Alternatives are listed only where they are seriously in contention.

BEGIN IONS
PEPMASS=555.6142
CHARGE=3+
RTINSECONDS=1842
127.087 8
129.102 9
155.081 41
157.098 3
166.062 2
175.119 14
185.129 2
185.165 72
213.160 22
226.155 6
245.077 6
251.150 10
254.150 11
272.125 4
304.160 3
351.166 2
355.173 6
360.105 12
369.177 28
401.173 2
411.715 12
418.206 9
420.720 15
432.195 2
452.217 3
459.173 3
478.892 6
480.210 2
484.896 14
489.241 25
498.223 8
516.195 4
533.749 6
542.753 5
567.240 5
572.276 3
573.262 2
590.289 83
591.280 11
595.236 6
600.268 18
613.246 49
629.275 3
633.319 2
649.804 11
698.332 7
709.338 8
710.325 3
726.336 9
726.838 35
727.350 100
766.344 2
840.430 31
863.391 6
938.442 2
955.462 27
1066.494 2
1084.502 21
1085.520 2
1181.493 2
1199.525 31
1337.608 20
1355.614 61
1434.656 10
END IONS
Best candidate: IVPGVDEDIHTANER, probability 0.99
Modifications: none
Calculated monoisotopic mass: 1663.8166 Da
Precursor error: +2.5 ppm
Explained intensity: 91%
Cleavages seen: 13 of 14
Protein match: argininosuccinate lyase (SMACR_03590, A0A8S9A7M6)
Position in protein: 85-99
Species: Sordaria macrospora
Measured neutral mass: 1663.821 Da
Peak assignments: y6 = 727.350, y5 = 590.289, a2 = 185.165, y12 = 1355.614, int PGVDED = 613.246, int PG = 155.081, y13²⁺ = 726.838, y10 = 1199.525, y7 = 840.430, int PGVD = 369.177, y8 = 955.462, y4 = 489.241, b2 = 213.160, y9 = 1084.502, y12-H2O = 1337.608, y10²⁺ = 600.268, y7²⁺ = 420.720, y1 = 175.119, y13³⁺ = 484.896, y7-H2O²⁺ = 411.715, int DED = 360.105, y11²⁺ = 649.804, int VPG = 254.150, y13-H2O = 1434.656, int IH = 251.150, y3 = 418.206, int GV-CO = 129.102, y6-H2O = 709.338, int PG-CO = 127.087, int PGVDE = 498.223, y6-H2O²⁺ = 355.173, y9-H2O²⁺ = 533.749, int DE = 245.077, y9²⁺ = 542.753, int GVD = 272.125, int GV = 157.098, int VDED = 459.173, y2 = 304.160, y6-NH3 = 710.325, y5-H2O = 572.276, y5-NH3 = 573.262, y9-H2O = 1066.494, y3-NH3 = 401.173, y8-NH3 = 938.442

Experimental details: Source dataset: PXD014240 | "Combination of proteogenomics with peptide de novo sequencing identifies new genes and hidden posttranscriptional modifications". The biological source of the sample is Sordaria macrospora. The sample: strain: R19027 (wild type); genotype: wild type; genome: PRJNA391581; material: mycelium; time: 7 days; medium: BMM liquid medium; method: trypsin digestion, pH 8. Peptides were produced with trypsin as the protease.